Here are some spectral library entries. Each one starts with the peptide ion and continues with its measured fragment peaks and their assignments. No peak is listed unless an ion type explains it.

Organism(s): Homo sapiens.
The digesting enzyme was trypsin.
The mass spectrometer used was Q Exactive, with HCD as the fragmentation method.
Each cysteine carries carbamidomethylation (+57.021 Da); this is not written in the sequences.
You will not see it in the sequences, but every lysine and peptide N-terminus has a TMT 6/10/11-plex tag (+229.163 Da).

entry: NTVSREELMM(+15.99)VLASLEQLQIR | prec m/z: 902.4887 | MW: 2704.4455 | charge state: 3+
158.092:12 y(1)-NH3
175.119:22 y(1)
230.171:30 intact tag
288.203:8 y(2)
523.279:22 b(7) 2+
544.331:9 b(3)
645.339:24 b(9) 2+
657.406:17 y(5)
718.860:16 b(10) 2+
786.445:16 y(6)
824.937:14 b(12) 2+
881.157:54 prec-CH4SO 3+
881.491:100 prec-CH4SO 3+ isotope
899.533:10 y(7)
986.565:27 y(8)
1028.525:18 b(7)-NH3
1057.598:34 y(9)
1141.603:9 b(8)-NH3
1170.688:23 y(10)
1352.800:10 y(12)-CH4SO
Probability: 0.95

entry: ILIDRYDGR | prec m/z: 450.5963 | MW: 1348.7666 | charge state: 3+
136.076:15 Y immonium
158.093:11 y(1)-NH3
175.119:17 y(1)
215.114:4 y(2)-NH3
230.170:100 intact tag
232.140:69 y(2)
315.260:23 a(1)
325.157:5 y(5)-NH3 2+
333.669:29 y(5) 2+
343.254:50 b(1)
347.167:7 y(3)
428.344:4 a(2)
435.197:4 internal DRY
456.338:47 b(2)
504.266:4 y(8) 2+
510.232:19 y(4)
559.823:21 b(7) 2+
569.423:7 b(3)
684.448:15 b(4)
764.330:6 y(6)-NH3
990.509:6 y(8)-NH3
Probability: 0.99

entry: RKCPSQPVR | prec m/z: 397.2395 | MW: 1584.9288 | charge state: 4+
158.092:19 y(1)-NH3
175.119:100 y(1)
230.170:93 intact tag
257.160:10 y(2)-NH3
274.187:16 y(2)
354.216:26 y(3)-NH3
363.218:7 b(5) 3+
363.755:67 b(2)-NH3 2+
371.240:99 y(3)
372.268:20 b(2) 2+
392.739:7 prec-H2O 4+
392.983:8 prec-NH3 4+
405.905:49 b(6) 3+
443.770:68 b(3)-NH3 2+
482.272:35 y(4)-NH3
499.298:16 y(4)
535.814:16 b(5)-NH3 2+
544.325:24 b(5) 2+
586.328:15 y(5)
608.355:17 b(6) 2+
683.383:16 y(6)
Probability: 0.99